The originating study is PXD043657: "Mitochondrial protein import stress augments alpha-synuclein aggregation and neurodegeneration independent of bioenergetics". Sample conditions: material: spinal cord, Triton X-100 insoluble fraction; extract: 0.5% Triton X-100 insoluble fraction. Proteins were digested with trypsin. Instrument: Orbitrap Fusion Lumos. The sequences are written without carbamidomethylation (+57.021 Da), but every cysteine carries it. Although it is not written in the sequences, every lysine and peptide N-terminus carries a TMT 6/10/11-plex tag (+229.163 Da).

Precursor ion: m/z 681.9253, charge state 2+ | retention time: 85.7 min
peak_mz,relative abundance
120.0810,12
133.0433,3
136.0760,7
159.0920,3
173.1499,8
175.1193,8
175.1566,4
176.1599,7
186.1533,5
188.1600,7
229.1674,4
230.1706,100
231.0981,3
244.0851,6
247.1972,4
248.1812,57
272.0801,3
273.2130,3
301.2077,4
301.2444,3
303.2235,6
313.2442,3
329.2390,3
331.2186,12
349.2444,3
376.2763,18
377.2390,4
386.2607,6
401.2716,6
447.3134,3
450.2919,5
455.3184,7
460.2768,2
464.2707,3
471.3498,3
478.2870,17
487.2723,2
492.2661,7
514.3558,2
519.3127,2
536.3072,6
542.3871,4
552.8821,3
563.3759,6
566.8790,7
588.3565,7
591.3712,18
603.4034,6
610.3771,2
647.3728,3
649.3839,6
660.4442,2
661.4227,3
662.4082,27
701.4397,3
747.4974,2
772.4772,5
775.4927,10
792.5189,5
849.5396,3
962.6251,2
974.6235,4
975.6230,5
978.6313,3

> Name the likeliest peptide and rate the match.
TFIAIKPD
Chance of being right: 0.99

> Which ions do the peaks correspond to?
tag ion	230.17
b(4)	662.41
b(3)	591.37
b(2)	478.29
b(1)	331.22
immonium F	120.08
b(5)	775.49
b(6)(2+)	566.88
y(3)	588.36
a(3)	563.38
a(1)	303.22
a(2)	450.29
y(5)	772.48
int(AIK)	542.39
y(4)	701.44
y(2)	231.10
b(2)-H2O	460.28
a(5)	747.50

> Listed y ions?
y2, y3, y4 and y5.

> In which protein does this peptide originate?
Nucleoside diphosphate kinase A (Nme1, P15532), residues 7 to 14; number of other genes with the same peptide: 3.

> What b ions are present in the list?
b1, b2, b3, b4, b5 and b6.